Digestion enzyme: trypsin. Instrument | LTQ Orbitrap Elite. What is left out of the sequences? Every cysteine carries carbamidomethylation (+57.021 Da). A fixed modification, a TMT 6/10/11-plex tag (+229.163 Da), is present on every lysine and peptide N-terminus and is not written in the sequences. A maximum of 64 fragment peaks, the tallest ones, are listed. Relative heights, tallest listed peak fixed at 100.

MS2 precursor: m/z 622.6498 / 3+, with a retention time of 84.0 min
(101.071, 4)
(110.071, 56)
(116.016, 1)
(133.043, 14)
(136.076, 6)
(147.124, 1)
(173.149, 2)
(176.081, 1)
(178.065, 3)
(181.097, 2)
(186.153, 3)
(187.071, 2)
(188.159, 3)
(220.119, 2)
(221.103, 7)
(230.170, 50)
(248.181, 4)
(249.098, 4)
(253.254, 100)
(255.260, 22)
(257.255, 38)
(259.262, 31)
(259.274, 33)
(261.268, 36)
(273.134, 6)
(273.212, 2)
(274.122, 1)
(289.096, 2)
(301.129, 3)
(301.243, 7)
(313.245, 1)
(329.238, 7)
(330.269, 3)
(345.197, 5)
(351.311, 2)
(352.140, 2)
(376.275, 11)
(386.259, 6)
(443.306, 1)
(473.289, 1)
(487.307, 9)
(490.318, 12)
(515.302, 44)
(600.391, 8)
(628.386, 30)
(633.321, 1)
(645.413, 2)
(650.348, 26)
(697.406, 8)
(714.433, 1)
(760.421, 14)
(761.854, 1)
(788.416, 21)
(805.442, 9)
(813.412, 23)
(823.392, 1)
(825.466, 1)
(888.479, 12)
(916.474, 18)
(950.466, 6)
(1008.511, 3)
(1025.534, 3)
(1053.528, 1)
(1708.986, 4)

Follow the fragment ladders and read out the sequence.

The neutral mass is 1864.928 Da for the 3+ precursor at m/z 622.6498.

y ladder from the C-terminus, baseline water + proton = 19.018:
y1 376.275: +357.257 = K(+229.16)
y2 490.318: +114.043 = N
y3 650.348: +160.030 = C(+57.02)
y4 813.412: +163.064 = Y
y5 950.466: +137.054 = H
Last y ion to MH+: 915.47 = residues left unassigned

b fragments, read from the N-terminus, starting with one proton (1.007):
b1 329.238: +328.231 = V with the terminal +229.16
b2 386.259: +57.021 = G
b3 515.302: +129.043 = E
b4 628.386: +113.084 = L/I
b5 788.416: +160.030 = C(+57.02)
b6 916.474: +128.058 = Q
b7 1053.528: +137.054 = H

The matching sequence is VGELCQHYCNK, which has a calculated mass of 1864.933 Da. The mass differences alone cannot distinguish L from I.

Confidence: 99%
Annotated peaks:
| m/z | ion |
|---|---|
| 101.071 | immonium Q |
| 110.071 | immonium H |
| 133.043 | immonium C(cam) |
| 136.076 | immonium Y |
| 230.170 | cleaved tag |
| 301.243 | a_1 |
| 329.238 | b_1 |
| 376.275 | y_1 |
| 386.259 | b_2 |
| 473.289 | y_2-NH3 |
| 487.307 | a_3 |
| 490.318 | y_2 |
| 515.302 | b_3 |
| 600.391 | a_4 |
| 628.386 | b_4 |
| 633.321 | y_3-NH3 |
| 650.348 | y_3 |
| 760.421 | a_5 |
| 788.416 | b_5 |
| 813.412 | y_4 |
| 888.479 | a_6 |
| 916.474 | b_6 |
| 950.466 | y_5 |
| 1025.534 | a_7 |
| 1053.528 | b_7 |